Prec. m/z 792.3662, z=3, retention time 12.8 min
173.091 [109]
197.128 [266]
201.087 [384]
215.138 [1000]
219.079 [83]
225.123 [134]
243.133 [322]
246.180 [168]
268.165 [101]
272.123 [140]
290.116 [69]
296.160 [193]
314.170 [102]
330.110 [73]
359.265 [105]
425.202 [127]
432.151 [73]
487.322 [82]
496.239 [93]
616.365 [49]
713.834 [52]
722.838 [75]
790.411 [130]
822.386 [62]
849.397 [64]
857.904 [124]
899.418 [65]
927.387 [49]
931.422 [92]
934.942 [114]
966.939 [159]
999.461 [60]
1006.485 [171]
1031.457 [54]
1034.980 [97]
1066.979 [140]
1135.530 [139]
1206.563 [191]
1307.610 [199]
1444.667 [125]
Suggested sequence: ELAEAM[+15.9949]AAQHTAESEC[+71.0371]EQLVK
Probability: 0.90
Molecular formula: C97H159N27O38S2 | Monoisotopic mass: 2374.0781 Da | Error: -0.5 ppm | Intensity explained: 90% | Bonds covered: 15 of 20 | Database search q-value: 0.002 | Protein match: Nuclear mitotic apparatus protein 1 (NUMA1, Q14980) | Residues: 788-808 | Organism: Homo sapiens | Measured neutral mass: 2374.077 Da | Order not fixed by the main ion series: E1-L2, A5-M6, A8-Q9, S14-E15, V20-K21
Matched peaks: internal TA (173.091), internal AE (201.087), a2 (215.138), internal AM[+15.9949] (219.079), b2-18 (225.123), b2 (243.133), y2 (246.180), internal AEA (272.123), internal AM[+15.9949]A (290.116), b3-18 (296.160), b3 (314.170), y3 (359.265), b4-18 (425.202), internal C[+71.0371]EQ (432.151), y4 (487.322), b5-18 (496.239), y5 (616.365), y12-18^2 (713.834), y12^2 (722.838), y6 (790.411), y14^2 (822.386), y15-17^2 (849.397), y15^2 (857.904), b9 (931.422), y17-64^2 (934.942), y17^2 (966.939), y18-64^2 (999.461), y8 (1006.485), y18^2 (1031.457), y19-64^2 (1034.980), y19^2 (1066.979), y9 (1135.530), y10 (1206.563), y11 (1307.610), y12 (1444.667)

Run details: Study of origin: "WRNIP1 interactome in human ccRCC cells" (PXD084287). Taxonomy: Homo sapiens. Sample details: strain: 786-O; material: cell lysate immunoprecipitate; health: clear cell renal cell carcinoma; treatment: MG132; time: 6 h; extract: anti-WRNIP1 immunoprecipitation. Proteins were subjected to digestion with trypsin. MS instrument: Q Exactive HF | fragmentation: HCD.